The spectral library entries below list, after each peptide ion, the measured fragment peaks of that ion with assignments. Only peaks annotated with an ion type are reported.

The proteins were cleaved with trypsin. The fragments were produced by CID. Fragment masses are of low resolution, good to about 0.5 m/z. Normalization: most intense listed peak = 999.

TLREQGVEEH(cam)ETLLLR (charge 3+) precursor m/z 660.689
{288.19, 107} "y2"
{401.21, 105} "y3"
{469.93, 707} "y7++"
{500.37, 92} "b4"
{534.21, 232} "y8++"
{598.77, 110} "y9++"
{615.33, 786} "y5"
{616.29, 405} "y5 isotope"
{619.04, 795} "b10++"
{654.97, 999} "p-H2O+++"
{676.84, 140} "y11++"
{683.48, 730} "b11++"
{733.79, 133} "b12++"
{744.42, 715} "y6"
{745.40, 448} "y6 isotope"
{784.29, 124} "b7"
{790.30, 91} "b13++"
{847.14, 430} "b14++"
{913.42, 438} "b8"
{914.44, 208} "b8 isotope"
{938.49, 93} "y7"
{1042.45, 298} "b9"
{1043.31, 107} "b9 isotope"
Probability correct: 90%